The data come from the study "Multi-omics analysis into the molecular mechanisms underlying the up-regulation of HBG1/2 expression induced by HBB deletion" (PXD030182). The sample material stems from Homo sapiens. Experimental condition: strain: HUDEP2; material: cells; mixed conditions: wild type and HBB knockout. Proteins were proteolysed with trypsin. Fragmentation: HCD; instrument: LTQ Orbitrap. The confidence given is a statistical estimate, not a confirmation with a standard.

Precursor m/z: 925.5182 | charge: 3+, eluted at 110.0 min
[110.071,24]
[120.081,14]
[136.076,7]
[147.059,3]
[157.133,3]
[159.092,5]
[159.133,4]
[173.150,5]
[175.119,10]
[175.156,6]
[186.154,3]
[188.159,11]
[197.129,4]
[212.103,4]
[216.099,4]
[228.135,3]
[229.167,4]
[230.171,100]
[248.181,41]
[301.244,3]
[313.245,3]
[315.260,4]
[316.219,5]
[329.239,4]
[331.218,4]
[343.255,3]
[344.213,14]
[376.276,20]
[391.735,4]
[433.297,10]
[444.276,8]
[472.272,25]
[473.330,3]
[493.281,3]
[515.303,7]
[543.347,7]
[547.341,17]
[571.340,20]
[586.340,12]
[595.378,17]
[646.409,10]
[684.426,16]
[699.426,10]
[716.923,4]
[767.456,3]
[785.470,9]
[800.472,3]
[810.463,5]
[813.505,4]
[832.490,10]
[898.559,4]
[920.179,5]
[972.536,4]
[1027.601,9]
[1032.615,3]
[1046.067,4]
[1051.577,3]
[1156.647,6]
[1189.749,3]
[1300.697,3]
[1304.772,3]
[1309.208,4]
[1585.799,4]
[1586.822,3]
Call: [+229.1629]-NQVLTLEEWQDK[+229.1629]WVNGK[+229.1629]
ID confidence: confident, 99%
Chemical formula: C118[13C]12H203N28[15N]3O35; Monoisotopic mass: 2773.5371 Da; Precursor mass error: -1.6 ppm; Intensity explained: 58%; Taxon: Homo sapiens; Residues the ladder does not order: none
Annotation: 159.092 W immonium; 228.135 internal QV; 230.171 intact tag; 316.219 a1; 344.213 b1; 376.276 y1; 433.297 y2; 444.276 a2; 472.272 b2; 543.347 a3; 547.341 y3; 571.340 b3; 595.378 y6(2+); 646.409 y4; 684.426 b4; 716.923 y8(2+); 767.456 b5-18; 785.470 b5; 832.490 y5; 898.559 b6; 1027.601 b7; 1046.067 y13(2+); 1156.647 b8; 1189.749 y6; 1304.772 y7; 1585.799 b11